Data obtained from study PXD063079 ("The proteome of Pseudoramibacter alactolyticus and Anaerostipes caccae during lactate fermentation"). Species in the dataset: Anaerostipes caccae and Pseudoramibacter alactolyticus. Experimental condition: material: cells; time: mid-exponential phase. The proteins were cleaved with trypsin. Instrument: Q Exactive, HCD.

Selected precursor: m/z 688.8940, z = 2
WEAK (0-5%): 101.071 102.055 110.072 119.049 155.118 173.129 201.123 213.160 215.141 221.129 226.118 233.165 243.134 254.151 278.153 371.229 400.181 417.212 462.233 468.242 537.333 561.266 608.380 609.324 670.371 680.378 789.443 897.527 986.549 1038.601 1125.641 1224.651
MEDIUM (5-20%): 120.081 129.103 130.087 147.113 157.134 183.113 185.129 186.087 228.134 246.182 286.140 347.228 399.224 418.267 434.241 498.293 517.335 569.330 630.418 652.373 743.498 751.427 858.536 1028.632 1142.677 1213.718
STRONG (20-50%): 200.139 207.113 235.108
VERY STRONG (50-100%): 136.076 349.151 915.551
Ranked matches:
1) YANIGDIIVATVK (confidence 99%)
Modifications: none
Formula: C63H105N15O19
Mass error: +1.7 ppm
Matched intensity: 82%
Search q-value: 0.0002
From protein: Large ribosomal subunit protein uL14 (rplN, B0MGU7)
Residues: 32-44
Taxon: Anaerostipes caccae
Precursor neutral mass: 1375.773 Da
Peak annotations:
ion	m/z
y1-H2O	129.103
y1-NH3	130.087
Imm-Y	136.076
y1	147.113
internal-TV-CO	173.129
internal-TV-H2O	183.113
internal-AN	186.087
internal-NI-CO	200.139
internal-TV	201.123
a2	207.113
internal-IV	213.160
internal-NI	228.134
b2	235.108
y2	246.182
internal-IGD	286.140
y3	347.228
b3	349.151
internal-VATV	371.229
internal-IGDI	399.224
internal-NIGD	400.181
y4	418.267
a4	434.241
b4	462.233
y5	517.335
y6	630.418
precursor-NH3^2+	680.378
y7	743.498
y8	858.536
y9	915.551
y10	1028.632
y11-NH3	1125.641
y11	1142.677
y12	1213.718